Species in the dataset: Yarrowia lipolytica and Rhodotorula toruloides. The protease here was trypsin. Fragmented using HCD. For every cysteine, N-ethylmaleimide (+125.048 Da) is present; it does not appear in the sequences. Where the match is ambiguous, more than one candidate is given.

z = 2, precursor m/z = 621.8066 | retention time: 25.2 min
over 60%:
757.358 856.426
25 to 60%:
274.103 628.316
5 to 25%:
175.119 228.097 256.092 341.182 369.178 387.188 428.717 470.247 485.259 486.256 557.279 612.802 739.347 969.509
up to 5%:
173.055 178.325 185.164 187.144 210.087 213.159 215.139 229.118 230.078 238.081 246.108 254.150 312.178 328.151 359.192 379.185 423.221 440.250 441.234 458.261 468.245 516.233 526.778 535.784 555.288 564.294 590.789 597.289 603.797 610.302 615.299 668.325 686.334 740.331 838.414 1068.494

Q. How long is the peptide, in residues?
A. 12 residues.

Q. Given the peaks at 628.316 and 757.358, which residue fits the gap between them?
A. Observed 129.042, residue mass 129.043, matched to glutamate (E).

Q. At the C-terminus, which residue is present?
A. Arginine, symbol R.

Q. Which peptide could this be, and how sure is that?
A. DGTLVEASTGHR
Posterior probability: 99%
Other contenders: none

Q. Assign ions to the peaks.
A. [(175.119, "y1"), (312.178, "y2"), (470.247, "y4"), (557.279, "y5"), (628.316, "y6"), (757.358, "y7"), (379.185, "y7^2+"), (856.426, "y8"), (428.717, "y8^2+"), (969.509, "y9"), (485.259, "y9^2+"), (535.784, "y10^2+"), (564.294, "y11^2+"), (173.055, "b2"), (274.103, "b3"), (387.188, "b4"), (486.256, "b5"), (615.299, "b6"), (686.334, "b7"), (1068.494, "b11"), (610.302, "y6-18"), (739.347, "y7-18"), (740.331, "y7-17"), (838.414, "y8-18"), (526.778, "y10-18^2+"), (555.288, "y11-18^2+"), (256.092, "b3-18"), (369.178, "b4-18"), (468.245, "b5-18"), (597.289, "b6-18"), (668.325, "b7-18"), (246.108, "a3"), (359.192, "a4"), (458.261, "a5"), (612.802, "p-18^2+"), (185.164, "int. LV-28"), (187.144, "int. TL-28"), (213.159, "int. LV"), (215.139, "int. TL"), (229.118, "int. VE")]

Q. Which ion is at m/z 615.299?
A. mz=615.299; ion=b6; description=the first 6 residues (DGTLVE), charge 1+

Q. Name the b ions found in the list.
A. b2, b3, b4, b5, b6, b7 and b11.

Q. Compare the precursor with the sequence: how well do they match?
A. m/z (calc) = 621.8073; error = -1.1 ppm.

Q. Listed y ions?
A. y1, y2, y4, y5, y6, y7, y8, y9, y10 and y11.